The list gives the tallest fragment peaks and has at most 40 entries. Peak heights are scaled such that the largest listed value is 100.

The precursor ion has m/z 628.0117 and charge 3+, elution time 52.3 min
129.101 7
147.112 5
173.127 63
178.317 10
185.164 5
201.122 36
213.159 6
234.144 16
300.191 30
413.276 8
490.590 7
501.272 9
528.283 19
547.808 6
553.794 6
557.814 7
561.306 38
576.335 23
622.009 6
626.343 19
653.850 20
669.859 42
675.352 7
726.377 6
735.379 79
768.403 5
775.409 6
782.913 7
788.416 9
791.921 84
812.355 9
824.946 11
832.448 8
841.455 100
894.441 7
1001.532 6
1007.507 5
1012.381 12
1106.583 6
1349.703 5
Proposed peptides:
  SIVLMSHLGRPN(deam)GSVVSK: near certain
Formula: C81H140N24O25S
Monoisotopic mass: 1881.0142 Da
Intensity explained: 90%
Bond coverage: 12 of 17
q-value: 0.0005
Organism: Rhodotorula toruloides
Measured neutral mass: 1881.013 Da
Peaks accounted for: {"841.46": "y16(2+)", "791.92": "y15(2+)", "735.38": "y14(2+)", "173.13": "a2", "669.86": "y13(2+)", "561.31": "y16(3+)", "201.12": "b2", "300.19": "b3", "576.34": "y6", "653.85": "b12(2+)", "528.28": "y15(3+)", "626.34": "y12(2+)", "234.14": "y2", "824.95": "b16(2+)", "788.42": "y8", "501.27": "y10(2+)", "832.45": "y16-18(2+)", "413.28": "b4", "557.81": "y11(2+)", "782.91": "y15-18(2+)", "129.10": "y1-18", "1001.53": "y10", "775.41": "b15(2+)", "726.38": "y14-18(2+)", "213.16": "IV internal", "547.81": "b10(2+)", "622.01": "prec-18(3+)", "185.16": "IV-28 internal", "768.40": "b7", "147.11": "y1"}

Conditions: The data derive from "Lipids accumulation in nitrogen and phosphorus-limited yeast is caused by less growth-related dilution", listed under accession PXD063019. The study covers Yarrowia lipolytica and Rhodotorula toruloides. Proteolytic enzyme: trypsin. Fragmentation = HCD.